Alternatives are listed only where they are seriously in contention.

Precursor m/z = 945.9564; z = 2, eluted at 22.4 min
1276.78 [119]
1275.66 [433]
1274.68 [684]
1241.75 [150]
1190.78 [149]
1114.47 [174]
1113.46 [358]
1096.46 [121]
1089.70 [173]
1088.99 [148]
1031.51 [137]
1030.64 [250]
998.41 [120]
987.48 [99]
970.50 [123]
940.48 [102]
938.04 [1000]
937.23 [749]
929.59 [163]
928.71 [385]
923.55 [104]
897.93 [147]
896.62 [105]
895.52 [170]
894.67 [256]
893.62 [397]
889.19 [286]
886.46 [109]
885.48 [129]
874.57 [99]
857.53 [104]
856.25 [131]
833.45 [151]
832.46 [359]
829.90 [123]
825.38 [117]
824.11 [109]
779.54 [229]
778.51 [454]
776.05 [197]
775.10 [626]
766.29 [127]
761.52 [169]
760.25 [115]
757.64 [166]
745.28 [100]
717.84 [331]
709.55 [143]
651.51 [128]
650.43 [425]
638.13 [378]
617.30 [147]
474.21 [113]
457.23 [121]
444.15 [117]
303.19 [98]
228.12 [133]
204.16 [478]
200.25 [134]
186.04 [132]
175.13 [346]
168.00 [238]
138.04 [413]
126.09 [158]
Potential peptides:
#1 NLDNC(+57.02)PFHDQPHLKR	99%
PTMs: carbamidomethylation on C5 | Calculated monoisotopic mass: 1889.8955 Da | Mass error: +1.5 ppm | Backbone bonds with an ion: 11 of 14 | Source protein: Cystatin-C (CST3, P01034) | Protein positions: 105-119 | Taxon: Homo sapiens | Peptide ends: one end was not made by the enzyme
Annotation:
y_1+ 175.13
y_2+ 303.19
y_5+ 650.43
y_6+ 778.51
y_7+ 893.62
y_8+ 1030.64
y_10+ 1274.68
y_10++ 638.13
y_11++ 717.84
y_12++ 775.10
y_13++ 832.46
y_14++ 889.19
b_2+ 228.12
b_4+ 457.23
b_5+ 617.30
b_8+ 998.41
b_9+ 1113.46
y_6-NH3+ 761.52
b_9-NH3+ 1096.46
a_2+ 200.25
p-H2O++ 937.23
y_5+ isotope 651.51
y_6+ isotope 779.54
y_7+ isotope 894.67
y_8+ isotope 1031.51
b_9+ isotope 1114.47
y_10+ isotope 1275.66

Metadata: Species: Homo sapiens. The sample: material: cerebrospinal fluid. Digestion: trypsin. Instrument = Orbitrap Fusion Lumos; fragmentation = HCD. Fragment tolerance: 0.5 m/z.